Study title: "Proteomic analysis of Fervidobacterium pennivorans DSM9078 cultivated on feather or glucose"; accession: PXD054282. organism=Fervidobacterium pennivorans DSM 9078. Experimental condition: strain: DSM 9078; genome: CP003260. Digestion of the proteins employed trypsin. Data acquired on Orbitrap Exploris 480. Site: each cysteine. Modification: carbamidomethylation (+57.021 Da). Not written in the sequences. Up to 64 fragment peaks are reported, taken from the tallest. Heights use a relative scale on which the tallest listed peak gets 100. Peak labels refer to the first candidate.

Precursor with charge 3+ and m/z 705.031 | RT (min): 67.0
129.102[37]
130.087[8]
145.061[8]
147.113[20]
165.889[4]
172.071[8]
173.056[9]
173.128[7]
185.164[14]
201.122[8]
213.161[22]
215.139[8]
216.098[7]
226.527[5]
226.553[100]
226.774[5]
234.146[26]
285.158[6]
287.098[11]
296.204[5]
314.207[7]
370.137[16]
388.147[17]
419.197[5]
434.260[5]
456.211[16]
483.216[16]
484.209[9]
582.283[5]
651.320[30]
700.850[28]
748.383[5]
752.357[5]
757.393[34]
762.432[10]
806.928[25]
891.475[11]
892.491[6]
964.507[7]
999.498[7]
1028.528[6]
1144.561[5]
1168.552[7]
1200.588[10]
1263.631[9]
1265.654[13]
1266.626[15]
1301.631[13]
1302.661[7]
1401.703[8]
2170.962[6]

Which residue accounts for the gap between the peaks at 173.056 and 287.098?
Gap 114.042: asparagine (N), residue mass 114.043.

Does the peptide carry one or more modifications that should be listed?
The answer is no.

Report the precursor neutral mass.
In daltons, 2112.071, from (m/z − 1.00728) × 3.

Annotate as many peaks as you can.
| m/z | ion |
|---|---|
| 147.113 | y1 +K |
| 234.146 | y2 +S |
| 434.260 | y4 +SL |
| 762.432 | y8 |
| 891.475 | y9 +E |
| 1028.528 | y10 +H |
| 1200.588 | y12 +GD |
| 1301.631 | y13 +T |
| 651.320 | y13²⁺ |
| 700.850 | y14²⁺ +V |
| 757.393 | y15²⁺ +I |
| 806.928 | y16²⁺ +V |
| 173.056 | b2 +DG |
| 287.098 | b3 +N |
| 388.147 | b4 +T |
| 129.102 | y1-H2O |
| 130.087 | y1-NH3 |
| 748.383 | y15-H2O²⁺ |
| 370.137 | b4-H2O |
| 483.216 | b5-H2O |
| 484.209 | b5-NH3 |
| 582.283 | b6-H2O |
| 145.061 | a2 |
| 172.071 | int(GN) |
| 173.128 | int(VT-CO) |
| 185.164 | int(LV-CO) |
| 201.122 | int(VT) |
| 213.161 | int(LV) |
| 215.139 | int(TL) |
| 216.098 | int(NT) |
| 314.207 | int(TLV) |

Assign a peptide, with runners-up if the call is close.
DGNTLVIVTGDHETGGLSLSK, 99%

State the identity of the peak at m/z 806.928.
Assignment for m/z 806.928: y16²⁺, i.e. the last 16 residues (VIVTGDHETGGLSLSK), charge 2+.